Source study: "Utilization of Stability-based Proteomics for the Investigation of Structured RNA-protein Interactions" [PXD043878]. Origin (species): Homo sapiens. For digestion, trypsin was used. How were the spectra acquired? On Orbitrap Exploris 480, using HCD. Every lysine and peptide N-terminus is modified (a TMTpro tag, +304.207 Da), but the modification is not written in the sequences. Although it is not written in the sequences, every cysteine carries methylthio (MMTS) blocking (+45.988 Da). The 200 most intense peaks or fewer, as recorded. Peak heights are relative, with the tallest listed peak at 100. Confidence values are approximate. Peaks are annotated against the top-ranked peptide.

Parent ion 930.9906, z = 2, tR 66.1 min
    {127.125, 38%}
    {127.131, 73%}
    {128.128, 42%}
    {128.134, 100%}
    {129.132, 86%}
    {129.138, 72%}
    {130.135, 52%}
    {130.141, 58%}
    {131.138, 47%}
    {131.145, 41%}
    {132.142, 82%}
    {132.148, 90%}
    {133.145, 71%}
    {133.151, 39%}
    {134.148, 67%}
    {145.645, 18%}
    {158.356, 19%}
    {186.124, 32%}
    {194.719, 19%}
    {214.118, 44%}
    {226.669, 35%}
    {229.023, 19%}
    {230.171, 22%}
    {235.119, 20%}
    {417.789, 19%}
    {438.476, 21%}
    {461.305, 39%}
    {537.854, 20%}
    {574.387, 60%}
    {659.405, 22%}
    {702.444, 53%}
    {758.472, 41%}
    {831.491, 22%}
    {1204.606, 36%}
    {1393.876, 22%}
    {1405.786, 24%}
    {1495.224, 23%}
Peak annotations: 461.305 (b2 +GV); 574.387 (b3 +L); 702.444 (b4 +Q); 831.491 (b5 +E); 1204.606 (b8 +EED); 214.118 (y2-H2O); 127.125 (reporter ion); 127.131 (reporter ion); 128.128 (reporter ion); 128.134 (reporter ion); 129.132 (reporter ion); 129.138 (reporter ion); 130.135 (reporter ion); 130.141 (reporter ion); 131.138 (reporter ion); 131.145 (reporter ion); 132.142 (reporter ion); 132.148 (reporter ion); 133.145 (reporter ion); 133.151 (reporter ion); 134.148 (reporter ion)
Interpretation: GVLQEEEDVLVNVN
Estimated confidence: 80%
Precursor neutral mass: 1859.967 Da